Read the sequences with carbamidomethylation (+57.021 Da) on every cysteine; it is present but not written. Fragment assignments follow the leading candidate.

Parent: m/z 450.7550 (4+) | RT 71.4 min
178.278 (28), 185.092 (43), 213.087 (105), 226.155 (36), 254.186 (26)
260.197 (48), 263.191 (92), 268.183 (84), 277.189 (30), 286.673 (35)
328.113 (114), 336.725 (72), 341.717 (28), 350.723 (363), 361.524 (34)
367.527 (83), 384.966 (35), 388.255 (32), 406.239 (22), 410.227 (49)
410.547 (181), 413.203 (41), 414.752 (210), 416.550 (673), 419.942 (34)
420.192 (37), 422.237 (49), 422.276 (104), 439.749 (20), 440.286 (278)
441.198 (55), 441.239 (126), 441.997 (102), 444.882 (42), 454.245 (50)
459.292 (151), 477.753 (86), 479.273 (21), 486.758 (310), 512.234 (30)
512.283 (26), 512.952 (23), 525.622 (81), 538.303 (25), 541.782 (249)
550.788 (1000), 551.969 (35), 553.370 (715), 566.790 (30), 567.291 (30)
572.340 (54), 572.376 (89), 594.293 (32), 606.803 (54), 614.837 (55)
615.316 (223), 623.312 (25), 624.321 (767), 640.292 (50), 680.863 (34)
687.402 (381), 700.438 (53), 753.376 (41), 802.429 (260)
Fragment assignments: internal-DP-CO = 185.092, internal-DP = 213.087, b2 = 226.155, y2 = 260.197, b5-H2O 2+ = 268.183, b5 2+ = 277.189, y5 2+ = 286.673, b6-H2O 2+ = 341.717, b6 2+ = 350.723, y9 3+ = 367.527, b7-NH3 2+ = 406.239, b10 3+ = 410.227, b7 2+ = 414.752, y10 3+ = 416.550, y7 2+ = 422.237, b4-H2O = 422.276, b4 = 440.286, y11 3+ = 454.245, y8-H2O 2+ = 477.753, b8 2+ = 479.273, y8 2+ = 486.758, y13 3+ = 525.622, y9-H2O 2+ = 541.782, y9 2+ = 550.788, b14 3+ = 551.969, b5 = 553.370, y5 = 572.340, b10 2+ = 614.837, y10-H2O 2+ = 615.316, y10 2+ = 624.321, y11 2+ = 680.863, b6 = 700.438
Match: KPITIFQERDPTNIK, firm, 99%
Mods: none
Monoisotopic mass: 1798.9941 Da
Backbone bonds with an ion: 9 of 14
Termini: one end was not made by the enzyme
Stretches of unproven order: K1-P2, I3-T4, R9-D10, P11-N13

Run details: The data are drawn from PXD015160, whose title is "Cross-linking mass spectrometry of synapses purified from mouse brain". Sample: Mus musculus. Recorded for this sample: material: hippocampal synaptosomes; treatment: DSSO cross-linking. enzyme=trypsin. Recorded with CID fragmentation (instrument: LTQ Orbitrap).